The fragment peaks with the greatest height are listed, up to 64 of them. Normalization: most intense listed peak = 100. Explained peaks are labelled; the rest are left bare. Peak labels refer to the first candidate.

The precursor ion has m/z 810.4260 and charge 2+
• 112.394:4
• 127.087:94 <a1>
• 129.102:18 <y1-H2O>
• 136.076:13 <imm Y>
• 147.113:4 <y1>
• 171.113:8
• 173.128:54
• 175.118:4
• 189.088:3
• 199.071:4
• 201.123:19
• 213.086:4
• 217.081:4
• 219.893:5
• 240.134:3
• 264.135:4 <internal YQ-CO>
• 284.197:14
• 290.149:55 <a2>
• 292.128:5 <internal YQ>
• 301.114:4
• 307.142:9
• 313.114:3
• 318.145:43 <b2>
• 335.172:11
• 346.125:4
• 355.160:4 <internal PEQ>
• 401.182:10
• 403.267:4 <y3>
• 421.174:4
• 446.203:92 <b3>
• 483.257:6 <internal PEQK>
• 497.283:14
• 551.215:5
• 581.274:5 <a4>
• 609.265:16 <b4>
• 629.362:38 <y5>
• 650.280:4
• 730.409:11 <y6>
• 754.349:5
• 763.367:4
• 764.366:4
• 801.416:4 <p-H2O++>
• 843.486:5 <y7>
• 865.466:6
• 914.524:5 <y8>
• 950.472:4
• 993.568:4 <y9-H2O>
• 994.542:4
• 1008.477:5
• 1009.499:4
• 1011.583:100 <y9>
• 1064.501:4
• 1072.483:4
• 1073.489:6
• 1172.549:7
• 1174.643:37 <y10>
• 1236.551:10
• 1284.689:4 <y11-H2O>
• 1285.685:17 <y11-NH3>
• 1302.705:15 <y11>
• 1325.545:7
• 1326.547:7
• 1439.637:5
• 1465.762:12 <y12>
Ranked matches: {"(cam)-PYQYPALTPEQKK": 0.85}
Modifications: carbamidomethylation on the N-terminus; Elemental formula: C75H114N18O22; Theoretical neutral mass: 1618.8355 Da; Cleavages seen: 10 of 12; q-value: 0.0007; From protein: Fructose-bisphosphate aldolase A (ALDOA, P04075); Neutral mass: 1618.837 Da; Order not shown by the fragments: P9-E10, Q11-K12

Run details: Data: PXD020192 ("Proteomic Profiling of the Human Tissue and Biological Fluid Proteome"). The sample comes from Homo sapiens. Experimental condition: material: frontal cortex; clinical group: normal. The peptides result from digestion with trypsin. The instrument was Q Exactive HF, and the fragmentation method was HCD.